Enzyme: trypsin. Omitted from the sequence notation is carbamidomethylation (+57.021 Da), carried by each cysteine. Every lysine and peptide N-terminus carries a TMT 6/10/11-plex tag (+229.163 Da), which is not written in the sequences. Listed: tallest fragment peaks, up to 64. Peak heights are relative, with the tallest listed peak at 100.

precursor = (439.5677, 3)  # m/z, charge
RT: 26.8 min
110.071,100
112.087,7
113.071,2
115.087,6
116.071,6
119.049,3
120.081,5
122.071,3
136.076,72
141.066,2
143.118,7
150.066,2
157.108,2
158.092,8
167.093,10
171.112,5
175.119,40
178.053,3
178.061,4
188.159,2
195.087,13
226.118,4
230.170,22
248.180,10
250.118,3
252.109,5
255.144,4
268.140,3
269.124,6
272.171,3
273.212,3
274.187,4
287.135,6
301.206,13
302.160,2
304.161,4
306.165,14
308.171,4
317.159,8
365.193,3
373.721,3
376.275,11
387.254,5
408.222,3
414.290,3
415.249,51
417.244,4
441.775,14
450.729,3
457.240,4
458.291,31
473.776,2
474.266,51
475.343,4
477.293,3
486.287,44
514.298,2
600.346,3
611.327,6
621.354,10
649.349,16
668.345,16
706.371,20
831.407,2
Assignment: ANAYGHGIER
Match probability: 0.99
Theoretical neutral mass: 1315.6836 Da
Precursor mass error: -1.8 ppm
Explained intensity: 82%
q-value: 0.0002
Observed mass: 1315.681 Da
Peak annotations:
* 175.119 = y1
* 304.161 = y2
* 417.244 = y3
* 474.266 = y4
* 611.327 = y5
* 306.165 = y5^2
* 668.345 = y6
* 831.407 = y7
* 301.206 = b1
* 415.249 = b2
* 486.287 = b3
* 649.349 = b4
* 706.371 = b5
* 450.729 = b7^2
* 157.108 = y1-H2O
* 158.092 = y1-NH3
* 287.135 = y2-NH3
* 457.240 = y4-NH3
* 273.212 = a1
* 387.254 = a2
* 458.291 = a3
* 621.354 = a4
* 143.118 = GI-CO internal
* 167.093 = GH-CO internal
* 171.112 = GI internal
* 195.087 = GH internal
* 252.109 = GHG internal
* 308.171 = HGI internal
* 365.193 = GHGI internal
* 110.071 = imm(H)
* 112.087 = imm(R-NH3)
* 136.076 = imm(Y)
* 230.170 = cleaved tag